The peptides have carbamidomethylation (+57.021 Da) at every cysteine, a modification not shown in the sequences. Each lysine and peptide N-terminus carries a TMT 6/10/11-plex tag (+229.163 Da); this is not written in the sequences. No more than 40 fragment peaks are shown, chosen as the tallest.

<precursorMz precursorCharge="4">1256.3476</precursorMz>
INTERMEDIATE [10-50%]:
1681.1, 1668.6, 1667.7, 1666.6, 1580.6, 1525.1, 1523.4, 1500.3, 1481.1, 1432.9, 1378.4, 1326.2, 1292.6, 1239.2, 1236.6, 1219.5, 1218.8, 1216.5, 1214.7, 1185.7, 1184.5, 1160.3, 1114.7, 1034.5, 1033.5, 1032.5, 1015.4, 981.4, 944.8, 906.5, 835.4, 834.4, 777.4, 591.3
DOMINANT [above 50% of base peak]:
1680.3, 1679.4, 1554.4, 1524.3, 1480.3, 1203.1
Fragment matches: no assignments
Peptide: no confident match
Neutral mass: 5021.361 Da

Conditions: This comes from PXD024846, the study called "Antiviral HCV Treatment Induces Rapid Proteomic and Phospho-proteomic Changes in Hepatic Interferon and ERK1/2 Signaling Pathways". The origin of the sample is Homo sapiens. Sample details: material: liver biopsy; clinical group: chronic hepatitis C virus infection; treatment: before and after direct-acting antiviral therapy mixed in TMT plex. MS instrument: Orbitrap Fusion. Expect fragment mass errors of up to 0.5 m/z.